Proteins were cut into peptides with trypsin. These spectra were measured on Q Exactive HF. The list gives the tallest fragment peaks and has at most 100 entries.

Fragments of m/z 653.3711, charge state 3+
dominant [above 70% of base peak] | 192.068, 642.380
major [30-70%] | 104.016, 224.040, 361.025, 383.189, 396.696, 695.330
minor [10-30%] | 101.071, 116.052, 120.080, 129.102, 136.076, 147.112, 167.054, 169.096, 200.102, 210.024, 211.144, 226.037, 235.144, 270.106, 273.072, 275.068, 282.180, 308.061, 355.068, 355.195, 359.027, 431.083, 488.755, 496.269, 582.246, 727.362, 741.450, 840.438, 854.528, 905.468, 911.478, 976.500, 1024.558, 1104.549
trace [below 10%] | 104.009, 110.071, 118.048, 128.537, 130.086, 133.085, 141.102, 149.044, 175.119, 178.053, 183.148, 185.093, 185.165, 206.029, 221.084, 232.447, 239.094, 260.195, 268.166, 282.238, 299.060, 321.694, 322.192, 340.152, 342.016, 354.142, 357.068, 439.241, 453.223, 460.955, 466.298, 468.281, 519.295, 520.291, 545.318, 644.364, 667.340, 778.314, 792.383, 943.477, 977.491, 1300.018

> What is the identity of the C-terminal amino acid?
K (lysine).

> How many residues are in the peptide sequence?
The peptide has 18 residues.

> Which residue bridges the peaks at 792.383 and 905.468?
A difference of 113.085 is observed; it matches leucine or isoleucine (L/I), residue mass 113.084.

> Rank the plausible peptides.
SEHVELPIAQLVPGDIIK
Est. probability: 99%

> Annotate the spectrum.
m/z 101.071: imm Q
m/z 110.071: imm H
m/z 129.102: y1-H2O
m/z 130.086: y1-NH3
m/z 147.112: y1
m/z 260.195: y2
m/z 270.106: internal PGD
m/z 282.180: internal PIA
m/z 321.694: y6++
m/z 354.142: b3
m/z 383.189: internal PGDI
m/z 396.696: b7++
m/z 488.755: b9++
m/z 496.269: internal PGDII
m/z 545.318: y5
m/z 582.246: b5
m/z 642.380: y6
m/z 667.340: a6
m/z 695.330: b6
m/z 741.450: y7
m/z 792.383: b7
m/z 854.528: y8
m/z 905.468: b8
m/z 976.500: b9
m/z 1104.549: b10

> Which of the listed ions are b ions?
b3, b5, b6, b7, b8, b9 and b10.

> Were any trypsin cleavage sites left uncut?
Zero.

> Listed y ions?
y1, y2, y5, y6, y7 and y8.

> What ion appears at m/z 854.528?
The peak at m/z 854.528 belongs to y8, i.e. the last 8 residues (LVPGDIIK), charge 1+.